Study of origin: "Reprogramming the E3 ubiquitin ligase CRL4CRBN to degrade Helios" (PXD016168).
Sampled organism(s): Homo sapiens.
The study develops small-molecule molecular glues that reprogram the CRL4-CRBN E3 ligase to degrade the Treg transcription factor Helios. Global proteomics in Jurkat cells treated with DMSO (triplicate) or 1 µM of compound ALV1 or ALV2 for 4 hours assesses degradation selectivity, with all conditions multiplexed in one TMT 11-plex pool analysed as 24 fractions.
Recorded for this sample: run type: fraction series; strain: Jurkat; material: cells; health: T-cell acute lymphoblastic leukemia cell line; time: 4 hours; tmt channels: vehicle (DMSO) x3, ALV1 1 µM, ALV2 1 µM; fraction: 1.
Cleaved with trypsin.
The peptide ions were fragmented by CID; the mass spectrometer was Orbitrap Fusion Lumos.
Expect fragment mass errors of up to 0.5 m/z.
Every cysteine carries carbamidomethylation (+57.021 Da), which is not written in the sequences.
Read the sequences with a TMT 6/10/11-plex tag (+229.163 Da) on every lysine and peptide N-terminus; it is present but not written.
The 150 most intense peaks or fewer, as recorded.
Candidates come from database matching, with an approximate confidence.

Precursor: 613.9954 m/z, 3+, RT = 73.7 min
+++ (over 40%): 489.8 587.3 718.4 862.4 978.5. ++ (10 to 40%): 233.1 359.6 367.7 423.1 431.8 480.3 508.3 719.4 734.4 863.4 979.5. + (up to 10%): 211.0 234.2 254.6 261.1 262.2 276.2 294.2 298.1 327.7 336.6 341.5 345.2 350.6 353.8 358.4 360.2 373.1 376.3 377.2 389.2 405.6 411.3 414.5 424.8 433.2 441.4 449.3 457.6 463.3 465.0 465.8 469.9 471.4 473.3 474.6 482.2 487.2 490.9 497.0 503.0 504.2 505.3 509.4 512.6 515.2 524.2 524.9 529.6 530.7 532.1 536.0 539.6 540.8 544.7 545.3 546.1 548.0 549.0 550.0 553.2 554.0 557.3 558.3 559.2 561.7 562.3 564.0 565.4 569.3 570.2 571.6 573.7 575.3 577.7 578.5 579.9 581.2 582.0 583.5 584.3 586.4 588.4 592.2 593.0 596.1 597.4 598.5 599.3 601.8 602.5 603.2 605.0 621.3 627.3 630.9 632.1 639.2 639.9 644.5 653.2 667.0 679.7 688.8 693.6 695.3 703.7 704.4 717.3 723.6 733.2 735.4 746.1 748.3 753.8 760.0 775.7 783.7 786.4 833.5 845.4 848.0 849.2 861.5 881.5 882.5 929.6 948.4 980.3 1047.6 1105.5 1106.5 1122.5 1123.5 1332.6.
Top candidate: ENNFQPYPLPHVR, 0.99
PTMs: only the fixed ones | Formula: C82[13C]4H127N22[15N]O22 | Calculated mass: 1838.9631 Da | Mass error: +0.7 ppm | Matched intensity: 67% | Bond coverage: 9 of 12 | From protein: Dual specificity protein kinase CLK3 (CLK3, P49761) | Organism: Homo sapiens | Residues whose order the peaks leave open: E1-N2, P10-V12
Peaks accounted for: 508.3: y4+, 621.3: y5+, 718.4: y6+, 359.6: y6++, 881.5: y7+, 978.5: y8+, 489.8: y8++, 1106.5: y9+, 554.0: y9++, 473.3: b2+, 587.3: b3+, 734.4: b4+, 367.7: b4++, 862.4: b5+, 431.8: b5++, 480.3: b6++, 1122.5: b7+, 833.5: b12++, 570.2: b3-NH3+, 1105.5: b7-NH3+, 509.4: y4+ M+1, 588.4: b3+ M+1, 719.4: y6+ M+1, 735.4: b4+ M+1, 863.4: b5+ M+1, 882.5: y7+ M+1, 979.5: y8+ M+1, 1123.5: b7+ M+1